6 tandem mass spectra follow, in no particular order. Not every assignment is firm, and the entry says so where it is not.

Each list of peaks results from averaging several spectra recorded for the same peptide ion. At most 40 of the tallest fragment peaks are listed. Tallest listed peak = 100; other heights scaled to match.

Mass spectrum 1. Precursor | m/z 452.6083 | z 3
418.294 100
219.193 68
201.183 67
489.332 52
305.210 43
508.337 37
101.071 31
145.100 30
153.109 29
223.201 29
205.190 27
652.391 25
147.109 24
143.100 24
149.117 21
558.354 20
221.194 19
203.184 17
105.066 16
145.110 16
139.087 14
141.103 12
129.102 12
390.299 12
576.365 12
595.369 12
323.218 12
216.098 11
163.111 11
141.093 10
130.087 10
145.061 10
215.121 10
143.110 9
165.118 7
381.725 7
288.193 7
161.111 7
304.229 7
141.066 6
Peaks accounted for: 101.071: Imm-Q, 305.210: cleaved tag, 381.725: y(5)-H2O++, 390.299: a(1), 418.294: b(1), 489.332: b(2), 508.337: y(2), 558.354: b(3)-H2O, 576.365: b(3), 595.369: y(3), 652.391: y(4)
Best hit: [iTRAQ8plex]-LASQGSGK[iTRAQ8plex] (confidence 0.99)
Molecular formula: C44[13C]14H102N16[15N]2O18
Calculated monoisotopic mass: 1354.8030 Da
Backbone bonds with an ion: 6 of 7
Order taken from the database: G7-K8

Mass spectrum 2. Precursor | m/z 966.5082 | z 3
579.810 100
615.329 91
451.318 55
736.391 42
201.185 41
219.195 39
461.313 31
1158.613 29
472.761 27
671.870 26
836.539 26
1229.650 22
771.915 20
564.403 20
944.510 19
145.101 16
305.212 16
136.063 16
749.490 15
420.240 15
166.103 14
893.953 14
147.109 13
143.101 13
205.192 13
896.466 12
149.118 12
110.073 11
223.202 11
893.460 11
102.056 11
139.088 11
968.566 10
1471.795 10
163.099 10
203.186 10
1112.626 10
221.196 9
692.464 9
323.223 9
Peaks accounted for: 102.056: Imm-E, 305.212: cleaved tag, 451.318: y(1), 461.313: b(1), 472.761: b(6)++, 564.403: y(2), 579.810: b(8)++, 615.329: b(9)++, 671.870: b(10)++, 692.464: y(4), 736.391: b(11)++, 749.490: y(5), 771.915: b(12)++, 836.539: y(6), 893.460: b(14)++, 893.953: b(14)++ iso1, 944.510: b(6), 1112.626: y(8), 1158.613: b(8), 1229.650: b(9), 1471.795: b(11)
Best hit: [iTRAQ8plex]-RPPSSDVDAIEAENFESGGALK[iTRAQ8plex] (confidence 0.99)
Molecular formula: C111[13C]14H201N33[15N]2O43
Calculated monoisotopic mass: 2896.5028 Da
Backbone bonds with an ion: 13 of 21
Order taken from the database: P2-D6, V7-D8, E13-N14, F15-E16, G19-A20

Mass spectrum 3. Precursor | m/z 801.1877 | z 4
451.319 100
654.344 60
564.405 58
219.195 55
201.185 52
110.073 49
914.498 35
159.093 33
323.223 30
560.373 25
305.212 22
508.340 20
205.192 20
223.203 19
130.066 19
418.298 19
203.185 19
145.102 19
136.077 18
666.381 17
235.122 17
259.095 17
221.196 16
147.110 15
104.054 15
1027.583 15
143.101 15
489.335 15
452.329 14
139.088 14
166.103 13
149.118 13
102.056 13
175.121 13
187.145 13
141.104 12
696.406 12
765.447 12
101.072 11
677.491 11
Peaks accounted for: 110.073: Imm-H, 305.212: cleaved tag, 451.319: y(1), 452.329: y(1) iso1, 564.405: y(2), 654.344: b(3), 677.491: y(3), 914.498: b(5), 1027.583: b(6)
Best hit: [iTRAQ8plex]-SFDFILNTVAAPHN[Deamidated]LDDFTTLLK[iTRAQ8plex] (confidence 0.50); alternatively [iTRAQ8plex]-SFDFILN[Deamidated]TVAAPHNLDDFTTLLK[iTRAQ8plex] (confidence 0.40)
Positional isomers that this scan does not fully resolve.

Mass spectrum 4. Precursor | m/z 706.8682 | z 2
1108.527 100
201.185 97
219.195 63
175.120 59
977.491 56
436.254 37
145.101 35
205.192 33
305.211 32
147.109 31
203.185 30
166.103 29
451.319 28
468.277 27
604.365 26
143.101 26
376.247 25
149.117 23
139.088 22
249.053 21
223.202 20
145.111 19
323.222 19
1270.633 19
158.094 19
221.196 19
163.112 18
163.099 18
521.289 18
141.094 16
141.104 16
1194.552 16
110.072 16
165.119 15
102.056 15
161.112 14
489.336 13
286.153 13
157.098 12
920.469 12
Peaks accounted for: 158.094: y(1)-NH3, 175.120: y(1), 286.153: y(3)-NH3, 305.211: cleaved tag, 436.254: b(1), 920.469: y(10), 977.491: y(11)
Best hit: [iTRAQ8plex]-MGGSMGSVVGAR (confidence 0.90)
Molecular formula: C50[13C]7H101N18[15N]O18S2
Calculated monoisotopic mass: 1411.7219 Da
Backbone bonds with an ion: 3 of 11
Order taken from the database: G3-A11

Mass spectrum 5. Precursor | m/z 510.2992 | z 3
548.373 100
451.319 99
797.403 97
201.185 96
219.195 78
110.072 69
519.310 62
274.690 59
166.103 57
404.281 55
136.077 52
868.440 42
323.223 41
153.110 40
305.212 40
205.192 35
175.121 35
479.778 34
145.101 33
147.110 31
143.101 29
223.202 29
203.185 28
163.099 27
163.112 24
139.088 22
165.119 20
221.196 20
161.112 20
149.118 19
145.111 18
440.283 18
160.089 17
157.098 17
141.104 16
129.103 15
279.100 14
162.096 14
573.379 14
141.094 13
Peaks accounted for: 136.077: Imm-Y, 274.690: y(2)++, 305.212: cleaved tag, 404.281: b(1), 451.319: y(1), 519.310: b(2), 548.373: y(2), 797.403: b(4), 868.440: b(5)
Best hit: [iTRAQ8plex]-VDYDAIPK[iTRAQ8plex] (confidence 0.99)
Molecular formula: C56[13C]14H113N15[15N]2O20
Calculated monoisotopic mass: 1527.8758 Da
Backbone bonds with an ion: 6 of 7
Order taken from the database: Y3-D4

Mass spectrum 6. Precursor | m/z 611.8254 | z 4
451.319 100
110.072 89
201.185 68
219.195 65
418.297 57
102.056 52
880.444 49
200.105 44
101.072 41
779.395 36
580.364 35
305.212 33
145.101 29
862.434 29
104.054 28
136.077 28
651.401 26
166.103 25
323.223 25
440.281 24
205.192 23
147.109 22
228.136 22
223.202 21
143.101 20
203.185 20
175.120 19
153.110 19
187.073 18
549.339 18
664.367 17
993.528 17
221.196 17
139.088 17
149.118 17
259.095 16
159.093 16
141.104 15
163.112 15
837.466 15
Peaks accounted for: 101.072: Imm-Q, 102.056: Imm-E, 104.054: Imm-M, 305.212: cleaved tag, 418.297: b(1), 451.319: y(1), 549.339: b(2), 580.364: y(2), 651.401: y(3), 664.367: b(3), 779.395: b(4), 837.466: y(5), 862.434: b(5)-H2O, 880.444: b(5), 993.528: b(6)
Best hit: [iTRAQ8plex]-LMDDTIAQVQTSGEAEK[iTRAQ8plex] (confidence 0.99)
Molecular formula: C89[13C]14H174N26[15N]2O37S
Calculated monoisotopic mass: 2443.2726 Da
Backbone bonds with an ion: 10 of 16
Order taken from the database: A7-S12, G13-E14

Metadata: Sample origin: Escherichia coli. Dissociation method: HCD.